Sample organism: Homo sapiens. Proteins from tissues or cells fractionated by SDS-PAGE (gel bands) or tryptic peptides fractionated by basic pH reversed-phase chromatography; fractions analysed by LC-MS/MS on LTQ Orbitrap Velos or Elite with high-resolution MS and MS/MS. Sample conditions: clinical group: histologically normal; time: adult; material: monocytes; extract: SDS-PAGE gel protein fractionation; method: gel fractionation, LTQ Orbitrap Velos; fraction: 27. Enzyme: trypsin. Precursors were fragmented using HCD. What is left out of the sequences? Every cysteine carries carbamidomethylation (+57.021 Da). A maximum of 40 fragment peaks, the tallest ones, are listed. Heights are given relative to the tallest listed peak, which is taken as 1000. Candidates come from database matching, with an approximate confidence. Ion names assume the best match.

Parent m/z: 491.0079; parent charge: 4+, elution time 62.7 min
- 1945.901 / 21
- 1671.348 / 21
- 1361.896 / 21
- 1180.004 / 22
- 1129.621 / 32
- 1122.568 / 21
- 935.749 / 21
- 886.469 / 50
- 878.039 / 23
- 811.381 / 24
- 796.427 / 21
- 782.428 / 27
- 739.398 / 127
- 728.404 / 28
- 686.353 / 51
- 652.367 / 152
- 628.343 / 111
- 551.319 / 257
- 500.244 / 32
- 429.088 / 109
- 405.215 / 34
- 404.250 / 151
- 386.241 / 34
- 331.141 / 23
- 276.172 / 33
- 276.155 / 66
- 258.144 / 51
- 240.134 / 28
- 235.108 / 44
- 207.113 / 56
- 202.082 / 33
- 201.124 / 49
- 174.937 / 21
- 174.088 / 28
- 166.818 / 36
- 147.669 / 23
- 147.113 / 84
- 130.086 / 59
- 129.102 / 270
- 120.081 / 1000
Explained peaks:
immonium F 120.081
y1-H2O 129.102
y1-NH3 130.086
y1 147.113
internal-NS-CO 174.088
a2 201.124
internal-NS 202.082
internal-SF-CO 207.113
internal-SF 235.108
y2-H2O 258.144
y2 276.155
internal-FK 276.172
y3-H2O 386.241
y3 404.250
internal-FKE 405.215
b4 500.244
y4 551.319
b5 628.343
y5 652.367
y6 739.398
y7 886.469
Candidate: DLRDKVNSFFSTFKEK (prob. 0.99)
Modified residues: none
Elemental formula: C89H137N23O27
Calculated mass: 1960.0054 Da
Share of listed intensity explained: 83%
From protein: Apolipoprotein A-IV (APOA4, P06727)
Residues: 346-361
Species: Homo sapiens
Observed mass: 1960.002 Da
Order not fixed by the main ion series: D1-D4, V6-F9